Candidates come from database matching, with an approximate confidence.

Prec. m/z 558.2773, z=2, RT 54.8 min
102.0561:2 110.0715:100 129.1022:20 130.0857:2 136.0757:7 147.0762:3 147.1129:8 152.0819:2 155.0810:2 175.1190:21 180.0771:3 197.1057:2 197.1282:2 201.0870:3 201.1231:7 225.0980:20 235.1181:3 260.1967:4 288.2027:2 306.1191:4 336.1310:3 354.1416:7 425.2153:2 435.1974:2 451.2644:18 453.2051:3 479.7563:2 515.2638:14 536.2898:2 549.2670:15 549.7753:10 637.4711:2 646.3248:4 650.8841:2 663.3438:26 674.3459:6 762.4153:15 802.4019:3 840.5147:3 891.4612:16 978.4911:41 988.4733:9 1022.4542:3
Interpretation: HSEVPDIYR
Est. probability: 0.98
Other contenders: none close
PTMs: none | Molecular formula: C49H74N14O16 | Matched intensity: 72% | Backbone bonds with an ion: 6 of 8 | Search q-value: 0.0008 | Residues whose order the peaks leave open: P5-D6, I7-Y8
Peaks accounted for:
* 175.12 = y1
* 451.26 = y3
* 663.34 = y5
* 762.42 = y6
* 891.46 = y7
* 978.49 = y8
* 225.10 = b2
* 354.14 = b3
* 453.21 = b4
* 646.32 = y5-NH3
* 336.13 = b3-H2O
* 435.20 = b4-H2O
* 197.11 = a2
* 425.22 = a4
* 549.27 = precursor-H2O(2+)
* 197.13 = internal VP
* 102.06 = imm E
* 110.07 = imm H
* 136.08 = imm Y

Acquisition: The protein sample was treated with trypsin for digestion. The peptides were measured on Q Exactive.